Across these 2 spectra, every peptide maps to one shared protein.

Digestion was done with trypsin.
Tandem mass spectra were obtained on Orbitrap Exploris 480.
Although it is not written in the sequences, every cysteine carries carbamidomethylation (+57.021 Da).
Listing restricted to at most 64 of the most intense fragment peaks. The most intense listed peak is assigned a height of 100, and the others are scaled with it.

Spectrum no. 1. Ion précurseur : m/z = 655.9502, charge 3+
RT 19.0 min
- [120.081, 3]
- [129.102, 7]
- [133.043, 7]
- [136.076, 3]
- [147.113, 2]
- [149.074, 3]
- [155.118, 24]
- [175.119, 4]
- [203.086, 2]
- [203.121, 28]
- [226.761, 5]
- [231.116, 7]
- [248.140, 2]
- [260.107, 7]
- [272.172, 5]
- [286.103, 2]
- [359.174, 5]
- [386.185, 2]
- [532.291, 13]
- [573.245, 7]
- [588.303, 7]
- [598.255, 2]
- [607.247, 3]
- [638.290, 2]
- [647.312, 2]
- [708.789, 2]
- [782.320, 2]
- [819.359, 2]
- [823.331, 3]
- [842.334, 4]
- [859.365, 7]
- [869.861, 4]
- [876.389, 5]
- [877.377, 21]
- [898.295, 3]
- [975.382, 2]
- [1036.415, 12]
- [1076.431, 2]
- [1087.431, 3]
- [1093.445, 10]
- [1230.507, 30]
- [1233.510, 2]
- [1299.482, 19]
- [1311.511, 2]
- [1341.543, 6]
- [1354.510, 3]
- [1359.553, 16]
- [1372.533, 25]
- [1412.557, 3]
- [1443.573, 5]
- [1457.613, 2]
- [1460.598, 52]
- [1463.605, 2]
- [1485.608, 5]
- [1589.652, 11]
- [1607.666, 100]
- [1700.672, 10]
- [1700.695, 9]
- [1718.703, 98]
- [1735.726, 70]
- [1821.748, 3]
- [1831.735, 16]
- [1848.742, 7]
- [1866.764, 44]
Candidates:
1. VMQFTEHTDCECRPR (confidence 99%)
Peak identities:
120.081: Imm-F
133.043: Imm-C(cam)
175.119: y_1
203.121: a_2
231.116: b_2
260.107: internal MQ
272.172: y_2
359.174: b_3
588.303: y_4
607.247: y_9-NH3 2+
859.365: y_6-H2O
877.377: y_6
975.382: y_7-NH3
1076.431: y_8-NH3
1093.445: y_8
1230.507: y_9
1341.543: y_10-H2O
1359.553: y_10
1443.573: y_11-NH3
1460.598: y_11
1589.652: y_12-H2O
1607.666: y_12
1718.703: y_13-NH3
1735.726: y_13
1848.742: y_14-H2O
1866.764: y_14

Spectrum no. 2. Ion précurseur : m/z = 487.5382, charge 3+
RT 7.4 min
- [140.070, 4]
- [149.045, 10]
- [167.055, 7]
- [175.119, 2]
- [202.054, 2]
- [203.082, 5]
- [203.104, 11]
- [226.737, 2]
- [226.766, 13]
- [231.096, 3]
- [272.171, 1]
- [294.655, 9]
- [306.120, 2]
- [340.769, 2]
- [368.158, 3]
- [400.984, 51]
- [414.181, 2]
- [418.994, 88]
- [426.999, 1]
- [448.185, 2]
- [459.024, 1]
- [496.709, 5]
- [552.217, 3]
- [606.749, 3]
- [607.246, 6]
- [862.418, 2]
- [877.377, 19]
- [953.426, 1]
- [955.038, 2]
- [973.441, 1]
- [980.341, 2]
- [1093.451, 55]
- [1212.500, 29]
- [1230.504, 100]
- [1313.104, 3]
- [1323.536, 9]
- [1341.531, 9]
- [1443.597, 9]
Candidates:
1. TEHTDCECRPR (confidence 99%)
Peak identities:
175.119: y_1
203.104: a_2
231.096: b_2
272.171: y_2
294.655: y_4 2+
368.158: b_3
496.709: y_7 2+
606.749: y_9-H2O 2+
607.246: y_9-NH3 2+
877.377: y_6
1093.451: y_8
1212.500: y_9-H2O
1230.504: y_9
1341.531: y_10-H2O

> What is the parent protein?
BATXVEGF2 (A0A1L8D651, Bothrops atrox).

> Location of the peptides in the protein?
VMQFTEHTDCECRPR (106-120), TEHTDCECRPR (110-120).

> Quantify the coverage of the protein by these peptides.
Covered residues: 15/146 (10%).